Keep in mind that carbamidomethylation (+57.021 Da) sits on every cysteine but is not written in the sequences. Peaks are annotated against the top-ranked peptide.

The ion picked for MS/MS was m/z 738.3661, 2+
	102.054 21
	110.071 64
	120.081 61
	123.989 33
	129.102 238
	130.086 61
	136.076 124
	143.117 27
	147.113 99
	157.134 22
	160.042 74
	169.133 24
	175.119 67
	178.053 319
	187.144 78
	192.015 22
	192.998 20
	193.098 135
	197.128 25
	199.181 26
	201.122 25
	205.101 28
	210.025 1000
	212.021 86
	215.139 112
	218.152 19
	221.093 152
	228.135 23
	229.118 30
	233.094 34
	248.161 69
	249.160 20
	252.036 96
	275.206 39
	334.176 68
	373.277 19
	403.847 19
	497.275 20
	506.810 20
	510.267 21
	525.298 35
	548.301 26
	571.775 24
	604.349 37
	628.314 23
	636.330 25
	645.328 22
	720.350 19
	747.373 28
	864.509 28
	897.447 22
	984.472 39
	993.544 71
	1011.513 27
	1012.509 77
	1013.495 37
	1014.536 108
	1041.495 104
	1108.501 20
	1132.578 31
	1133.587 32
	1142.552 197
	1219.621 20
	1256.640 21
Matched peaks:
  102.054 imm E
  129.102 y(1)-H2O
  130.086 y(1)-NH3
  136.076 imm Y
  147.113 y(1)
  193.098 a(2)
  221.093 b(2)
  275.206 y(2)
  334.176 b(3)
  525.298 y(4)
  571.775 y(10)++
  628.314 y(11)++
  636.330 y(5)-H2O
  897.447 y(7)
  984.472 y(8)
  1041.495 y(9)
  1142.552 y(10)
Best hit: GYITGSGWESYKK 90%
PTMs: none
Molecular formula: C68H98N16O21
Matched intensity: 31%
Bonds covered: 8 of 12
Order not fixed by the main ion series: G1-Y2, G7-E9, S10-Y11

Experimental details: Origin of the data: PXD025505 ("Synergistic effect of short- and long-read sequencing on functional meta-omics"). The digest was prepared with trypsin. The mass spectrometer was Q Exactive HF.